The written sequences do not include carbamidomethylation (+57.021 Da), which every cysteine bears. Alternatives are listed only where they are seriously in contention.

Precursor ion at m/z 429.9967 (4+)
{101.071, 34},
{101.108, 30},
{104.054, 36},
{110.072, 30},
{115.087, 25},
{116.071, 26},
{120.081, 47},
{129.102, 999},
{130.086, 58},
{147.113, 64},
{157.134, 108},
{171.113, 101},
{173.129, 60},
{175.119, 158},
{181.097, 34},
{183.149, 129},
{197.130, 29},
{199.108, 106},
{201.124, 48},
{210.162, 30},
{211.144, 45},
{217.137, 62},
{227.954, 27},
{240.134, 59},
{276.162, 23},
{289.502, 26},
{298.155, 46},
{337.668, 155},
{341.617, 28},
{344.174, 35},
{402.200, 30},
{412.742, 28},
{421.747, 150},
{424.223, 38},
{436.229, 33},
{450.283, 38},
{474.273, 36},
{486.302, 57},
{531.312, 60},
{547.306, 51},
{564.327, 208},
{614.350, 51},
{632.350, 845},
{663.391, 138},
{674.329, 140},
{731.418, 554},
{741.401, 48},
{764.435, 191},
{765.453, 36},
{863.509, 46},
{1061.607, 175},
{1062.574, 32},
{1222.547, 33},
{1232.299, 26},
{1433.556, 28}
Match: VPTTEKPTVTVNFRK
How sure: very strong, 99%
Close rivals: none
PTMs: none; Elemental formula: C77H129N21O23; Error: +0.4 ppm; Cleavages seen: 8 of 14; Protein match: Eukaryotic translation initiation factor 4 gamma 1 (EIF4G1, Q04637); Protein positions: 827-841; Taxon: Homo sapiens; Precursor neutral mass: 1715.958 Da
Annotation:
101.11	imm K
120.08	imm F
129.10	y1-H2O
130.09	y1-NH3
147.11	y1
197.13	b2
450.28	y3
474.27	y8-NH3++
531.31	y9++
547.31	y4-NH3
564.33	y4
663.39	y5
764.44	y6
863.51	y7
1061.61	y9

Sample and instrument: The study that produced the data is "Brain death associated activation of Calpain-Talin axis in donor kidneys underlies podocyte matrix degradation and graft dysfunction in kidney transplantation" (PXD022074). The material is from Homo sapiens. Experimental condition: run type: fraction series; material: kidney cortex biopsy, pooled; fraction: gel slice 05. Digestion of the proteins employed trypsin. Instrument: Q Exactive HF.